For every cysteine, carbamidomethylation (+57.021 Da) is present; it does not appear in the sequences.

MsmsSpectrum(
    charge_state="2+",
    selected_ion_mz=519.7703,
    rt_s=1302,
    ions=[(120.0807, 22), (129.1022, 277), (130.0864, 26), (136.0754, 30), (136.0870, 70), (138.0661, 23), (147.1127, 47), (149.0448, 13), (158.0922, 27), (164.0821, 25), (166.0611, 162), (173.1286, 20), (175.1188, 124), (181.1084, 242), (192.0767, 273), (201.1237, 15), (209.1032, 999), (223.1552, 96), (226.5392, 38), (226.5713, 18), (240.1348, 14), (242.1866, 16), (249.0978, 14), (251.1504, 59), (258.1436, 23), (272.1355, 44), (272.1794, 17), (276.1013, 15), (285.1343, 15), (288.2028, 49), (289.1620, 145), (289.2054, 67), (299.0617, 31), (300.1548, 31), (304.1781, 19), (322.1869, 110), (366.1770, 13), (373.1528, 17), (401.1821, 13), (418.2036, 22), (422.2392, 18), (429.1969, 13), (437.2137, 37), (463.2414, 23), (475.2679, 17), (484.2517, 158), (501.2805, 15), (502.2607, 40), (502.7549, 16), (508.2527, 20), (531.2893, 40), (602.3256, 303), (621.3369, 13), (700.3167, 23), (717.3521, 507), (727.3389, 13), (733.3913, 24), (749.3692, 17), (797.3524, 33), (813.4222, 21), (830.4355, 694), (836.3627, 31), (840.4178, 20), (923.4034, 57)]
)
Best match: AHIDALENR
ID confidence: almost certain
PTMs: none
Mass error: +0.6 ppm
Explained intensity: 69%
Source protein: Elongation factor G (fusA, H9UDA0)
Residues: 630-638
Organism: Fervidobacterium pennivorans
Stretches of unproven order: none
Peaks accounted for: 175.1188 (y1) | 289.1620 (y2) | 418.2036 (y3) | 531.2893 (y4) | 602.3256 (y5) | 717.3521 (y6) | 830.4355 (y7) | 484.2517 (y8^2) | 209.1032 (b2) | 322.1869 (b3) | 437.2137 (b4) | 508.2527 (b5) | 621.3369 (b6) | 158.0922 (y1-NH3) | 272.1355 (y2-NH3) | 401.1821 (y3-NH3) | 304.1781 (b3-H2O) | 181.1084 (a2) | 223.1552 (int(HI-CO)) | 251.1504 (int(HI)) | 300.1548 (int(IDA)) | 366.1770 (int(HID)) | 429.1969 (int(DALE))

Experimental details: The sample under study is from Fervidobacterium pennivorans DSM 9078. Sample details: strain: DSM 9078; genome: CP003260. Cleaved with trypsin. The instrument in this experiment was Orbitrap Exploris 480.